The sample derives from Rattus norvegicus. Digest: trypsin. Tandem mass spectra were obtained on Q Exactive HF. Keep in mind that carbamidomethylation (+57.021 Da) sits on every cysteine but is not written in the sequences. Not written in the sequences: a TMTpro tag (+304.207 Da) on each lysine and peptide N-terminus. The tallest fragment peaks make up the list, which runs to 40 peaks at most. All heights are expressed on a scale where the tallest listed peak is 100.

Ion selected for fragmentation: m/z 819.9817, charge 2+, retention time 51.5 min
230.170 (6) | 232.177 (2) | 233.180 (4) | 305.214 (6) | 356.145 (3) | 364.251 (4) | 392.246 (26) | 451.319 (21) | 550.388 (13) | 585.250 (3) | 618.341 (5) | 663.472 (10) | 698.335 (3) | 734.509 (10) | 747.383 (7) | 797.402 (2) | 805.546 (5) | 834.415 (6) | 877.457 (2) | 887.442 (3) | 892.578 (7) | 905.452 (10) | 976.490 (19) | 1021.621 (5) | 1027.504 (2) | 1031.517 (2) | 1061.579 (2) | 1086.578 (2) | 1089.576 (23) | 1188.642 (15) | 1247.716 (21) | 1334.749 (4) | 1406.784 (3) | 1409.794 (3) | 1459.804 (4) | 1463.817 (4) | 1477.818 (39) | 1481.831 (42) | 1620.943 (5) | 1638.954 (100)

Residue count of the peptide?
It has 10 residues.

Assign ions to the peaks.
whole tag 305.214, internal PEE 356.145, a1 364.251, b1 392.246, y1 451.319, y2 550.388, internal PEESAA 585.250, b3 618.341, y3 663.472, y4 734.509, b4 747.383, y5 805.546, b5 834.415, a6 877.457, b6-H2O 887.442, y6 892.578, b6 905.452, b7 976.490, y7 1021.621, a8 1061.579, b8 1089.576, b9 1188.642, y9 1247.716, prec 1638.954

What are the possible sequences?
SPEESAALVK
Certainty: secure, 99%

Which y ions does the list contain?
y1, y2, y3, y4, y5, y6, y7 and y9.

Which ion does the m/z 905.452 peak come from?
The ion b6 gives the peak at m/z 905.452; it corresponds to the first 6 residues (SPEESA), charge 1+.